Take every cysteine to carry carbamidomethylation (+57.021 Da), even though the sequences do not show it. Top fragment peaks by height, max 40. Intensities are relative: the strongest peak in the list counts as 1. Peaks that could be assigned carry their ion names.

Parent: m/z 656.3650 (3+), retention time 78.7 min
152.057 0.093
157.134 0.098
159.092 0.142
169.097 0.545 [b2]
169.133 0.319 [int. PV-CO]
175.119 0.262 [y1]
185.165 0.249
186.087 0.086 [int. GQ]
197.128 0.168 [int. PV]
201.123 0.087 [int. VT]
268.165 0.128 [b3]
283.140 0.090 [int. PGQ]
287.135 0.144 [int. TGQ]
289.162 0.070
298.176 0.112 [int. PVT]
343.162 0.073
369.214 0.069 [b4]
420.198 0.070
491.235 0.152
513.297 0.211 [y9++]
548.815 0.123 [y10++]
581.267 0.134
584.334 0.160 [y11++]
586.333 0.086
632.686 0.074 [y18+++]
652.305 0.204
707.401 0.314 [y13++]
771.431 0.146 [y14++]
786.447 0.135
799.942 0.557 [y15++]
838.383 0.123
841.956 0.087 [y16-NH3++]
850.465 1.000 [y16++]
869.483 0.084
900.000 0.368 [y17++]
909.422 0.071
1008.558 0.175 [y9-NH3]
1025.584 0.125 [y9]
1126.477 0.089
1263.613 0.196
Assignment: APVTGQVFAAPGQAEVLRR [0.99]
Modifications: none
Elemental formula: C87H143N27O25
Precursor error: -0.8 ppm
Backbone bonds with an ion: 10 of 18
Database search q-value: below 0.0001
Source protein: Gamma-glutamyltranspeptidase, putative (SPO3411, Q5LN01)
Apparently also in the isolation window: LVPNAHAPTGVAWAYENR/3 at m/z 656.00, with 289.162: y2 | 581.267: y4 | 652.305: y5 | 838.383: y6 | 909.422: y7 | 1263.613: y11

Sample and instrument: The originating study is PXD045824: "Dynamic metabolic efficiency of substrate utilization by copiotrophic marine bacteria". Organisms in this study: Alteromonas macleodii and Ruegeria pomeroyi DSS-3. Experimental condition: strain: DSS-3; material: cells; medium: glucose + acetate. Digestion: trypsin. MS used: Orbitrap Fusion.